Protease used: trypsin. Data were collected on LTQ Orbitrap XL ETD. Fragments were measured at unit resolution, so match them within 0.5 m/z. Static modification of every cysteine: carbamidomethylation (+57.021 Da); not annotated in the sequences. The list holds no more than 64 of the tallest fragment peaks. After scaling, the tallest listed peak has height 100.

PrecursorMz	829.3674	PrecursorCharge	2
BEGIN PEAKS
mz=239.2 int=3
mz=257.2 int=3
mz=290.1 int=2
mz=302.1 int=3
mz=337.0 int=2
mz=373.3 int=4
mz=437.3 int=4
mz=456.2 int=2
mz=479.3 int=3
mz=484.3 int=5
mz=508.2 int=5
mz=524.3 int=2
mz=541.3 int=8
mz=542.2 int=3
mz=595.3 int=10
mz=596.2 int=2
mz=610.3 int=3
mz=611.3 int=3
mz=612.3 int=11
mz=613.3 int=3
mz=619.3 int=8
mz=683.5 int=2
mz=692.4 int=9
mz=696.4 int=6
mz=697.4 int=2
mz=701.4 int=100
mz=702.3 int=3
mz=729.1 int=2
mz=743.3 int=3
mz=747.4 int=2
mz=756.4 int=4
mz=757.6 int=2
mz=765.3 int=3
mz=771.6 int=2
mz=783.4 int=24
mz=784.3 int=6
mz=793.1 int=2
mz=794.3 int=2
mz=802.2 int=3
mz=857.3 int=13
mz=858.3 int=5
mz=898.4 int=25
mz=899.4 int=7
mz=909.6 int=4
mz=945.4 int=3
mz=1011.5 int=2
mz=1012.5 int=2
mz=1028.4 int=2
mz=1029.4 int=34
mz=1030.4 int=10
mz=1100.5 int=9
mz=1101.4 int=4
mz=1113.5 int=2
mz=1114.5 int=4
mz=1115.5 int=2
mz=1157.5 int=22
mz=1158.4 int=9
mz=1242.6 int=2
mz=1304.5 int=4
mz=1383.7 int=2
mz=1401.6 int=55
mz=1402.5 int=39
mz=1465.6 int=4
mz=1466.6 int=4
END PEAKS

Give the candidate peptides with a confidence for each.
QQPFGAMDSTSAFDR (firm)

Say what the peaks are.
| m/z | ion |
|---|---|
| 701.4 | y13++ |
| 1401.6 | y13 |
| 1402.5 | y13 isotope |
| 1029.4 | y9 |
| 898.4 | y8 |
| 783.4 | y7 |
| 1157.5 | y11 |
| 857.3 | b8-H2O |
| 612.3 | b6-NH3 |
| 595.3 | y5 |
| 1030.4 | y9 isotope |
| 1158.4 | y11 isotope |
| 1100.5 | y10 |
| 692.4 | y13-H2O++ |
| 541.3 | b5-NH3 |
| 899.4 | y8 isotope |
| 784.3 | y7 isotope |
| 696.4 | y6 |
| 508.2 | y4 |
| 484.3 | b4-NH3 |
| 1101.4 | y10 isotope |
| 1465.6 | b14-H2O |
| 1304.5 | y12 |
| 437.3 | y3 |
| 945.4 | b9-NH3 |
| 613.3 | b6-NH3 isotope |
| 611.3 | b6-H2O |
| 743.3 | b7-NH3 |
| 542.2 | b5-NH3 isotope |
| 239.2 | b2-H2O |
| 257.2 | b2 |
| 1011.5 | y9-H2O |
| 596.2 | y5 isotope |
| 1383.7 | y13-H2O |
| 337.0 | b3-NH3 |
| 290.1 | y2 |
| 697.4 | y6 isotope |

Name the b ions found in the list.
b2.

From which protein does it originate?
RRM domain-containing protein (C4B63_32g272, A0A2V2VAH9), residues 37 to 51 (other genes whose proteins hold it: 1).

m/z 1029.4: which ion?
The ion y9 gives the peak at m/z 1029.4; it corresponds to the last 9 residues (MDSTSAFDR), charge 1+.

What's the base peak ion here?
What appears at m/z 701.4 is y13++, namely the last 13 residues (PFGAMDSTSAFDR), charge 2+.